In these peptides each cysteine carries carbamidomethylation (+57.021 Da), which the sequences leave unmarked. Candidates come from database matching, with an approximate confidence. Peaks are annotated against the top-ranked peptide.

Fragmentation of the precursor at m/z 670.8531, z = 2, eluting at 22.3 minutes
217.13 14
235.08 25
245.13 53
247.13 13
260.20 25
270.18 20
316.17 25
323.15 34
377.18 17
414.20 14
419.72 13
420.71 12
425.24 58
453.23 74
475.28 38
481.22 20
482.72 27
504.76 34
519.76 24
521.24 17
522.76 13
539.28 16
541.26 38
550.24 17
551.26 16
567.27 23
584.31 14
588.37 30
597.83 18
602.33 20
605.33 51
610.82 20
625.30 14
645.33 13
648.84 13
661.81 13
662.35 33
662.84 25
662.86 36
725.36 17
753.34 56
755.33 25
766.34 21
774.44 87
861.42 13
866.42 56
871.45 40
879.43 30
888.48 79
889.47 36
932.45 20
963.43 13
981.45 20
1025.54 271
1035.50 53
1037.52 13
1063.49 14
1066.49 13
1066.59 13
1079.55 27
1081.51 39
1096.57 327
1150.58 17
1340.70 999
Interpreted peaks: 260.20 is y2, 475.28 is y4, 588.37 is y5, 774.44 is y7, 888.48 is y8, 1025.54 is y9, 1096.57 is y10, 605.33 is y11²⁺, 245.13 is b2, 316.17 is b3, 453.23 is b4, 567.27 is b5, 753.34 is b7, 866.42 is b8, 1081.51 is b10, 541.26 is b10²⁺, 871.45 is y8-NH3, 504.76 is y9-NH3²⁺, 1079.55 is y10-NH3, 550.24 is b5-NH3, 963.43 is b9-NH3, 1063.49 is b10-H2O, 217.13 is a2, 662.35 is prec-NH3²⁺, 1340.70 is prec, 323.15 is int(AHN)
Rank 1: MLAHNGEINTIK - almost certain
Formula: C57H97N17O18S
Monoisotopic mass: 1339.6918 Da
Precursor error: -0.1 ppm
Explained intensity: 76%
Bonds covered: 8 of 11
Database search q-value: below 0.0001
From protein: Glutamate synthase [NADPH] large chain (gltB, A0A0H3CDU5)
Organism: Caulobacter vibrioides
Precursor neutral mass: 1339.692 Da

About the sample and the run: The material is from Caulobacter vibrioides NA1000. Protein cleavage by trypsin. Instrument used: timsTOF Pro.